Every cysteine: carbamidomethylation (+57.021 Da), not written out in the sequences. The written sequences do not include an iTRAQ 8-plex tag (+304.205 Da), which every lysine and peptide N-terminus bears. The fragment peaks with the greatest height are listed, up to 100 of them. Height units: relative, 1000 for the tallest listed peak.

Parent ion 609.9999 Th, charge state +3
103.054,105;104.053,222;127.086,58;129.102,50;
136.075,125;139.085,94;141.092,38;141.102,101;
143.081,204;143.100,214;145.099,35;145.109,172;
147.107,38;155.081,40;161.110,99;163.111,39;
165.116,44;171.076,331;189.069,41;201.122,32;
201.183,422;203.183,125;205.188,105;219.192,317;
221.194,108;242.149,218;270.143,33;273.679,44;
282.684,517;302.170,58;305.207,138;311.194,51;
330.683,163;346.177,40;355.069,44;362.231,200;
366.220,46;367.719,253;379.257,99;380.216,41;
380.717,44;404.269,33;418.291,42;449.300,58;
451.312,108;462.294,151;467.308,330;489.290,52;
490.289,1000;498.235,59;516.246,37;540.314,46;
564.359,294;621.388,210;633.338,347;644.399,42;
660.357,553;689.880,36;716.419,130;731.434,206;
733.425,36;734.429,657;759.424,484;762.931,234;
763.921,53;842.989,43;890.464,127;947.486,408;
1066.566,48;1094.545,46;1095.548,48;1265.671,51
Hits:
#1 GQP(ox)GVMGFP(ox)GP(ox)K 0.75
What each peak is: 490.289 (b2); 734.429 (y4); 660.357 (b4); 282.684 (y2 2+); 759.424 (b5); 947.486 (b7); 171.076 (internal P(ox)G); 564.359 (y2); 367.719 (y4 2+); 104.053 (imm. M); 621.388 (y3); 731.434 (a5); 143.081 (internal P(ox)G-CO); 362.231 (b1); 462.294 (a2); 716.419 (y4-H2O); 890.464 (b6); 451.312 (y1); 311.194 (y3 2+); 1095.548 (b8 isotope); 1094.545 (b8); 189.069 (internal MG); 270.143 (internal P(ox)GV)

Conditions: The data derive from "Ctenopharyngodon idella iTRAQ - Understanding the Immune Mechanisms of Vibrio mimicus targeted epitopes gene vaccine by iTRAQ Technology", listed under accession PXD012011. The sample analysed here came from Ctenopharyngodon idella. Proteolysis: trypsin. Instrument of acquisition: Q Exactive.